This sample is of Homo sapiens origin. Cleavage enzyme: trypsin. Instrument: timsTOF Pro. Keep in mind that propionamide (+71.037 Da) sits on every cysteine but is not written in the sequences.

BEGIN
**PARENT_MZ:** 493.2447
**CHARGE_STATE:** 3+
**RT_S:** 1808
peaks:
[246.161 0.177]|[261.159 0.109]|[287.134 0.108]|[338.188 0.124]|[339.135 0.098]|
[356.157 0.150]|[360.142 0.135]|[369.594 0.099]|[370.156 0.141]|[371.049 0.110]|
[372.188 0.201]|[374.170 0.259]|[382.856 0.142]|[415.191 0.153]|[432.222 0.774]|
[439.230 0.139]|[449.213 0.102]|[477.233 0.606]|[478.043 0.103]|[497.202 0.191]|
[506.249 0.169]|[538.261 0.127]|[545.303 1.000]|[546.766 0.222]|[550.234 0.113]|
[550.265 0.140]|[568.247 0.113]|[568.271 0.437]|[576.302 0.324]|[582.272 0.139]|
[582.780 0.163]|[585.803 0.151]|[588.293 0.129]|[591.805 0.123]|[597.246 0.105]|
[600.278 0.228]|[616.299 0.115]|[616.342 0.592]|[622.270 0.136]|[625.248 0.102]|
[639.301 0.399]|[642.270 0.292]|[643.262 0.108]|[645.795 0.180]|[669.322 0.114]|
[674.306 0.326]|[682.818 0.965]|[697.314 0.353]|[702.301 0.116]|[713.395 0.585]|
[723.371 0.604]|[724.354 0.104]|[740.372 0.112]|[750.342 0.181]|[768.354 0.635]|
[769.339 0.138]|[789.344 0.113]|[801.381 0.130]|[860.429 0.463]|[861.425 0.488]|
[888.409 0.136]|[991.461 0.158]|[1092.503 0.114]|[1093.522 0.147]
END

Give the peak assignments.
261.159: y(2)+; 287.134: int NAT; 370.156: int TMH; 372.188: y(3)-H2O+; 374.170: int SNAT; 477.233: y(4)+; 546.766: y(9)++; 576.302: y(5)+; 582.272: y(10)++; 600.278: b(6)-H2O+; 639.301: y(11)++; 674.306: y(12)-NH3++; 682.818: y(12)++; 723.371: y(6)+; 860.429: y(7)+; 861.425: y(7)+ isotope; 991.461: y(8)+; 1092.503: y(9)+

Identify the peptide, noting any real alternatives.
1. LSNATMHFVSENK (99%)

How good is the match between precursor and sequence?
That is an error of +6.2 ppm, since the calculated m/z is 493.2416.

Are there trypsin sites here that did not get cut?
The peptide contains none.